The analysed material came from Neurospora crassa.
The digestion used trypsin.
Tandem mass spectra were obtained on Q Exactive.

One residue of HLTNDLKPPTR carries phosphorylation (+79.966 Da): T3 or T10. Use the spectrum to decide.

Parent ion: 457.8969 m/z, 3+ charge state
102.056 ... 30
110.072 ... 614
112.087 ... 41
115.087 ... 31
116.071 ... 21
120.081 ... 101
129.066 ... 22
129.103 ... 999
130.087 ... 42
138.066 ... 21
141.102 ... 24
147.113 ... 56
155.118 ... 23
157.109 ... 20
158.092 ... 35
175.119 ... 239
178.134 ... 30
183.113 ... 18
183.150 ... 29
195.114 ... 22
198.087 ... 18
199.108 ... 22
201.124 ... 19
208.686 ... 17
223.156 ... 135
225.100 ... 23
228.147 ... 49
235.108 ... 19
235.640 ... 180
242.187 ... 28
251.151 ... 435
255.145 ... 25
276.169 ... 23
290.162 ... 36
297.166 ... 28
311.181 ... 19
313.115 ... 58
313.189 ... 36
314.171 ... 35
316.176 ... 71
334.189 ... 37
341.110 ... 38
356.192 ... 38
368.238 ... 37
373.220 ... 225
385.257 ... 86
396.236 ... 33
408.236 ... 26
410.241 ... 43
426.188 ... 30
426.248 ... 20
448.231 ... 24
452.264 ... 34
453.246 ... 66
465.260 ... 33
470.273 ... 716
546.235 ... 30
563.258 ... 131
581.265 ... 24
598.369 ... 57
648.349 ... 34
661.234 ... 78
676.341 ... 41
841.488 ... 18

A modification at T3 accounts for y4^2 at 235.640, y3 at 373.220 and y4 at 470.273, whereas one at T10 does not. The modification is assigned to T3: HLT(+79.97)NDLKPPTR.

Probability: 0.99
Marked peaks: 110.072 (imm H), 112.087 (imm R-17), 157.109 (y1-18), 158.092 (y1-17), 175.119 (y1), 195.114 (internal-PP), 199.108 (internal-PT), 223.156 (a2), 235.640 (y4^2), 242.187 (internal-LK), 251.151 (b2), 276.169 (y2), 334.189 (b3-98), 356.192 (y3-17), 373.220 (y3), 448.231 (b4-98), 452.264 (y4-18), 453.246 (y4-17), 470.273 (y4), 563.258 (b5-98), 598.369 (y5), 661.234 (b5), 676.341 (b6-98)